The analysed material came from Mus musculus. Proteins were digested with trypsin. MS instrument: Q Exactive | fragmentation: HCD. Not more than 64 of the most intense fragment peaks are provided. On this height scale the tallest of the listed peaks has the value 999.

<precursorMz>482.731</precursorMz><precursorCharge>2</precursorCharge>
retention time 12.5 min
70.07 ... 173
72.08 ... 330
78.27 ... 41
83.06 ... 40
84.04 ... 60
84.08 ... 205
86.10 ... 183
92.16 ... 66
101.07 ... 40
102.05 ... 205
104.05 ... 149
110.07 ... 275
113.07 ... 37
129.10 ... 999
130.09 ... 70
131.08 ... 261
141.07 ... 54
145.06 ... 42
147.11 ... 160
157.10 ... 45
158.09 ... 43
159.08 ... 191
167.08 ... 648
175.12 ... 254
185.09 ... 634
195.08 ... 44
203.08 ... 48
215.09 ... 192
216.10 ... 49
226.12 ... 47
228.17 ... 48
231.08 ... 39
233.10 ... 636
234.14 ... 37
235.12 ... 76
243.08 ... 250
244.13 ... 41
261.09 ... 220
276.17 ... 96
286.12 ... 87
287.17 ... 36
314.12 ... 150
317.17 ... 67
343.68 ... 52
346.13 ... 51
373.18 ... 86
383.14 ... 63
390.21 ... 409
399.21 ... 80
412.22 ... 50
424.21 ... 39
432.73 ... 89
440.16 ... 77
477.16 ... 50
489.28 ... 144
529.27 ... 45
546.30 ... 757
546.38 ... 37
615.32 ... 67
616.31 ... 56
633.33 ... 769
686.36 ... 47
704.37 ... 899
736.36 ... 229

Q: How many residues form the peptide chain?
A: The peptide has 9 residues.

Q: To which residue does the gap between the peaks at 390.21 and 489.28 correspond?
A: Gap: 99.07 | Match: valine (V) | Residue mass: 99.07

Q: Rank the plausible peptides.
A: EMASGVNTR
Match confidence: 99%

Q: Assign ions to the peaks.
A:
- imm V, 72.08
- imm E-H2O, 84.04
- a1, 102.05
- imm M, 104.05
- internal-GV-CO, 129.10
- internal-AS-CO, 131.08
- internal-AS-H2O, 141.07
- internal-SG, 145.06
- internal-GV, 157.10
- y1-NH3, 158.09
- internal-AS, 159.08
- y1, 175.12
- internal-MA, 203.08
- internal-NT, 216.10
- internal-SGV-H2O, 226.12
- a2, 233.10
- b2-H2O, 243.08
- internal-SGV, 244.13
- b2, 261.09
- y2, 276.17
- b3-H2O, 314.12
- y6^2, 317.17
- y3-NH3, 373.18
- y3, 390.21
- y4, 489.28
- y5-NH3, 529.27
- y5, 546.30
- y6-H2O, 615.32
- y6, 633.33
- y7-H2O, 686.36
- y7, 704.37

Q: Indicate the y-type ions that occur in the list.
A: y1, y2, y3, y4, y5, y6 and y7.